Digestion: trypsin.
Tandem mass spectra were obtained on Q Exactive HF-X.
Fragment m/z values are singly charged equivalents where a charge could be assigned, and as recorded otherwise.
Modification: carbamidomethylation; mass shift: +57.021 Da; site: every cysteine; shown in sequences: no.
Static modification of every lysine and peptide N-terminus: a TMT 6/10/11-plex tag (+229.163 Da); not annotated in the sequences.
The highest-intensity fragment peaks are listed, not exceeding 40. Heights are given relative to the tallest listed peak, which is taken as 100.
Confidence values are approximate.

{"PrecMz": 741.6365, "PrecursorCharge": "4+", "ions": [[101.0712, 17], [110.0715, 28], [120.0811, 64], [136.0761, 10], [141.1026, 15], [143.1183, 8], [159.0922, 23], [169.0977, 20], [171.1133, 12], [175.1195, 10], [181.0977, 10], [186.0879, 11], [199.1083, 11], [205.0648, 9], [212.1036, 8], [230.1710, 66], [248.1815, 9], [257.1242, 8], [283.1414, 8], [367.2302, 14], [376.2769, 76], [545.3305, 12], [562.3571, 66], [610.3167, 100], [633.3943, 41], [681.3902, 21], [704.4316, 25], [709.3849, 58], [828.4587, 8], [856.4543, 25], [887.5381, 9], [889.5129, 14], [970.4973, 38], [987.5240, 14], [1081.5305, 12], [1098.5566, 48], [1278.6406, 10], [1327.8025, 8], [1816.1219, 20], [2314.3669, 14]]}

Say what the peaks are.
b3 610.3167
y1 376.2769
y2 562.3571
cleaved tag 230.1710
imm. F 120.0811
b4 709.3849
b7 1098.5566
y3 633.3943
b6 970.4973
imm. H 110.0715
b5 856.4543
y4 704.4316
imm. W 159.0922
a4 681.3902
imm. Q 101.0712
b1 367.2302
y6 889.5129
y2-NH3 545.3305
b7-NH3 1081.5305
int GL 171.1133
int PT 199.1083
int GQ 186.0879
b9-H2O 1278.6406
int PT-H2O 181.0977
int M[Oxidation]G 205.0648
a5 828.4587
int GQA 257.1242
int GL-CO 143.1183

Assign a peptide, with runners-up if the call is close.
- HQDVFNQPTLNSFM[Oxidation]GLGQAAWK	0.99

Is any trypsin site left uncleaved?
It has none.